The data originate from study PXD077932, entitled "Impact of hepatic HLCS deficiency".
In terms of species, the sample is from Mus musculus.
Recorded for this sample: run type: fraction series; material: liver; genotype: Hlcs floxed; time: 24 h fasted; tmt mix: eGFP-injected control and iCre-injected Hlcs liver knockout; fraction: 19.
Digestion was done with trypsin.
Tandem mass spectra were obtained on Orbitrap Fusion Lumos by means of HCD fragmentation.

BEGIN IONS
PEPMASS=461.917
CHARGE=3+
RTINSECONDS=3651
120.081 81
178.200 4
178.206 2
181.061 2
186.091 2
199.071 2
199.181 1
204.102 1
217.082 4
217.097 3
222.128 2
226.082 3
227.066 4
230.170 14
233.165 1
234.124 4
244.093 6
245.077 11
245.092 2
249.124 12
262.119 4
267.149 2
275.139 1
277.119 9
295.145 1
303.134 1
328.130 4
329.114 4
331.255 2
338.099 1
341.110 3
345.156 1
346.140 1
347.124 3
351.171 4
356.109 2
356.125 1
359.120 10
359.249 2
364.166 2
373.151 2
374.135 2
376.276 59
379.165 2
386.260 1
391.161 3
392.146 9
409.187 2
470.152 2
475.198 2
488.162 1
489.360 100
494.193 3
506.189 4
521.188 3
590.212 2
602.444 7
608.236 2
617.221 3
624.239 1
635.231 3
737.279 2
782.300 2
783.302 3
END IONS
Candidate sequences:
1) FEDENFILK[+229.1629] (confidence 0.99)
Modifications: a TMT 6/10/11-plex tag on K9
Chemical formula: C62[13C]4H99N12[15N]O19
Calculated monoisotopic mass: 1382.7285 Da
Bond coverage: 7 of 8
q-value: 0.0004
Protein match: Peptidyl-prolyl cis-trans isomerase A (Ppia, P17742)
Protein's organism: Mus musculus
Measured neutral mass: 1382.729 Da
Residues the ladder does not order: F1-E2
Peak identities: 120.081 [imm(F)], 217.082 [int ED-CO], 226.082 [int EN-H2O], 227.066 [int ED-H2O], 230.170 [cleaved tag], 234.124 [int NF-CO], 244.093 [int EN], 245.077 [int ED], 249.124 [a2], 262.119 [int NF], 277.119 [b2], 341.110 [int DEN-H2O], 359.120 [int DEN], 359.249 [y1-NH3], 373.151 [int ENF-H2O], 374.135 [b3-H2O], 376.276 [y1], 391.161 [int ENF], 392.146 [b3], 488.162 [int EDEN], 489.360 [y2], 506.189 [int DENF], 521.188 [b4], 602.444 [y3], 617.221 [b5-H2O], 635.231 [b5], 782.300 [b6]